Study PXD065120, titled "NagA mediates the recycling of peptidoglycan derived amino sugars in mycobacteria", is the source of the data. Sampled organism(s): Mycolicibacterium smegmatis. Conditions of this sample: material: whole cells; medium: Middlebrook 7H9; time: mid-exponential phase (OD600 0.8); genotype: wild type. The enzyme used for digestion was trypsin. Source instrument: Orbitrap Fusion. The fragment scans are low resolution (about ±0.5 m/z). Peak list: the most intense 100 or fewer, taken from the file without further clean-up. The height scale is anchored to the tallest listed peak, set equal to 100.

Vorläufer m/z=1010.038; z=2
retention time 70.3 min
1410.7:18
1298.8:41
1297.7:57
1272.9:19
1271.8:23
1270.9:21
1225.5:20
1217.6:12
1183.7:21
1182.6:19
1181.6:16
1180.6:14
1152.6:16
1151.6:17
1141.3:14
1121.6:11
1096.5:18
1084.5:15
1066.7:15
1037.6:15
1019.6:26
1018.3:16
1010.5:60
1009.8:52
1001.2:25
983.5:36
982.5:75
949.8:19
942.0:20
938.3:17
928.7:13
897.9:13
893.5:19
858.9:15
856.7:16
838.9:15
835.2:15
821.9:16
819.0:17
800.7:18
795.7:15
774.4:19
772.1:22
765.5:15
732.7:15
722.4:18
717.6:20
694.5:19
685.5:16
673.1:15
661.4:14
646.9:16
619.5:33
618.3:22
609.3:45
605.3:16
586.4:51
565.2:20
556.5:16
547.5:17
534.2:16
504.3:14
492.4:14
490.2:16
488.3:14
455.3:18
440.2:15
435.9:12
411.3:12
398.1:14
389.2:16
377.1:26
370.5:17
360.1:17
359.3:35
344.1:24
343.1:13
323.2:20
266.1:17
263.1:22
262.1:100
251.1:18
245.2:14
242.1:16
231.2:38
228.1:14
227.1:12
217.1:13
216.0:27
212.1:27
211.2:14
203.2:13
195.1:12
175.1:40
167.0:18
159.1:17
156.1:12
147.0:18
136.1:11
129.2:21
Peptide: VMLAGHIDTVPIADNLPSR - 99%
PTMs: none
Theoretical neutral mass: 2018.0619 Da
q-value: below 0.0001
From protein: Succinyl-diaminopimelate desuccinylase (dapE, A0R2G4)
Species: Mycolicibacterium smegmatis
Marked peaks: 175.1 is y1, 262.1 is y2, 359.3 is y3, 586.4 is y5, 982.5 is y9, 1182.6 is y11, 1297.7 is y12, 1410.7 is y13, 231.2 is b2, 344.1 is b3, 609.3 is b6, 722.4 is b7, 1037.6 is b10, 1019.6 is b10-H2O, 455.3 is y4-NH3 or b5-NH3, 774.4 is y14^2+ or b15^2+, 1001.2 is prec-H2O^2+, 983.5 is y9 iso1, 1298.8 is y12 iso1